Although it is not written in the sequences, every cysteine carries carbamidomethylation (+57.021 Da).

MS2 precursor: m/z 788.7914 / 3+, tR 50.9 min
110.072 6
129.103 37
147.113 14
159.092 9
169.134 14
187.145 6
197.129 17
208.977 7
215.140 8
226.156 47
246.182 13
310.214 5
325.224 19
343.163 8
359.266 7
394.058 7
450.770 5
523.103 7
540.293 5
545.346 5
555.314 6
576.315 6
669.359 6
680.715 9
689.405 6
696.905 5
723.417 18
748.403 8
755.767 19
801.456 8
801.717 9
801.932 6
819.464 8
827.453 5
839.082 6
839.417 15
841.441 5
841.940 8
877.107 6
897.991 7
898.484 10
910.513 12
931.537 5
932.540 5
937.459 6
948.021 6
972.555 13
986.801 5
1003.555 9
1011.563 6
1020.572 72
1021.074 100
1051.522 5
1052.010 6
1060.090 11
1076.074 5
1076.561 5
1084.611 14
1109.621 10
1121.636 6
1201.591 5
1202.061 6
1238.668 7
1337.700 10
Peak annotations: y(1) +K 147.113; y(2) +V 246.182; y(3) +I 359.266; y(4) +W 545.346; y(8) 972.555; y(9) +H 1109.621; y(9) 2+ 555.314; y(10) +E 1238.668; y(13) 2+ +HLL 801.456; y(17) 2+ 1020.572; y(17) 3+ 680.715; y(18) 2+ +K 1084.611; y(18) 3+ 723.417; y(19) 3+ +P 755.767; b(2) +VP 197.129; b(3) +K 325.224; b(8) 2+ 450.770; b(12) 2+ 696.905; b(16) 2+ 910.513; b(17) 2+ +W 1003.555; b(18) 2+ +I 1060.090; y(1)-H2O 129.103; y(17)-H2O 2+ 1011.563; a(2) 169.134; int(PELVH) 576.315; int(PELVHL) 689.405; immonium H 110.072; immonium W 159.092; y(17) 2+ iso1 1021.074
Sequence: VPKPELVHLLEHGQELWIVK 0.99
Modifications: none
Precursor mass error: +6.7 ppm
Cleavages seen: 12 of 19
From protein: Zinc finger protein 550 (ZNF550, Q7Z398)
Organism: Homo sapiens
Measured neutral mass: 2363.352 Da
Residues the ladder does not order: P4-V7, G13-L16

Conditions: Derived from Homo sapiens. Proteins were cut into peptides with trypsin. MS2 fragmentation method: HCD.